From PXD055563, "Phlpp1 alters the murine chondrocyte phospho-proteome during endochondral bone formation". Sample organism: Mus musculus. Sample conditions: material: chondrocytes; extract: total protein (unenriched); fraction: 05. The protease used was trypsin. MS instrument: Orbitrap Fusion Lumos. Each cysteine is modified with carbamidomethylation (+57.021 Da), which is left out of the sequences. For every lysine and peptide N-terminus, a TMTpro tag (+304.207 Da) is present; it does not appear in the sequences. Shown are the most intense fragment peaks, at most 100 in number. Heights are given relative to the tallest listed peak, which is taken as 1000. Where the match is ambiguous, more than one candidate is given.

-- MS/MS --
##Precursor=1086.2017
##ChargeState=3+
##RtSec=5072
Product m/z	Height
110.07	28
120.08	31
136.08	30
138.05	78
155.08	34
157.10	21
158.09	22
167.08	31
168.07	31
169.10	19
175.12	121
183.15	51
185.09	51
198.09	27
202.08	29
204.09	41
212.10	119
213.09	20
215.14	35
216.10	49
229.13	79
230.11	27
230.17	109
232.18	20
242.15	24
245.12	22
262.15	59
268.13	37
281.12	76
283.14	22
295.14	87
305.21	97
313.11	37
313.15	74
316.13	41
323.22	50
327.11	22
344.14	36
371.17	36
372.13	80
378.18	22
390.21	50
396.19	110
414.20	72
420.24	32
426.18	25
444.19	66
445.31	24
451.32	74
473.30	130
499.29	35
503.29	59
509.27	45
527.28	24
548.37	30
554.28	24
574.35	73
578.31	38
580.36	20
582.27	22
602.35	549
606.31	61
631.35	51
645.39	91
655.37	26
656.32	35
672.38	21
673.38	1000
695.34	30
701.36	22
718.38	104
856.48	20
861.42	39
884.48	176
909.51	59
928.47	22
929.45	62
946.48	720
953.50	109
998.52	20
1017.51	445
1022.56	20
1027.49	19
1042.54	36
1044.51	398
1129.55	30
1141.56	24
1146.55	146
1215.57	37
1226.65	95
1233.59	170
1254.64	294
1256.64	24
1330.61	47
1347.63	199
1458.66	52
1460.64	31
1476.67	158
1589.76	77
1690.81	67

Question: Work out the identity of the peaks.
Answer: 175.12 -> y1, 262.15 -> y2, 390.21 -> y3, 503.29 -> y4, 631.35 -> y5, 718.38 -> y6, 946.48 -> y8, 1017.51 -> y9, 1146.55 -> y10, 1233.59 -> y11, 1347.63 -> y12, 1476.67 -> y13, 1589.76 -> y14, 1690.81 -> y15, 473.30 -> b2, 602.35 -> b3, 673.38 -> b4, 884.48 -> b6, 1044.51 -> b7, 1141.56 -> b8, 1254.64 -> b9, 158.09 -> y1-NH3, 245.12 -> y2-NH3, 701.36 -> y6-NH3, 928.47 -> y8-H2O, 929.45 -> y8-NH3, 1215.57 -> y11-H2O, 1330.61 -> y12-NH3, 1458.66 -> y13-H2O, 655.37 -> b4-H2O, 1027.49 -> b7-NH3, 445.31 -> a2, 574.35 -> a3, 645.39 -> a4, 856.48 -> a6, 1226.65 -> a9, 157.10 -> PS-CO internal, 167.08 -> PS-H2O internal, 169.10 -> AP internal, 185.09 -> PS internal, 198.09 -> SQ-H2O internal, 202.08 -> NS internal, 212.10 -> PN internal, 215.14 -> TL internal, 216.10 -> SQ internal, 230.11 -> QT internal, 242.15 -> QL internal, 283.14 -> APN internal, 295.14 -> PSQ-H2O internal, 313.15 -> PSQ internal, 371.17 -> CPL internal, 372.13 -> PNC internal, 414.20 -> PSQT internal, 444.19 -> PMSQ internal, 527.28 -> PSQTL internal, 582.27 -> PNCPL internal, 656.32 -> PSQTLE internal, 305.21 -> whole tag

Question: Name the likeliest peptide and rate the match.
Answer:
  PAEAPNCPLPSQTLENSEAPMSQLQSR (0.99)

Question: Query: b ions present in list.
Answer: b2, b3, b4, b6, b7, b8 and b9.

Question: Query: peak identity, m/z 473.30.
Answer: The ion b2 gives the peak at m/z 473.30; it corresponds to the first 2 residues (PA), charge 1+.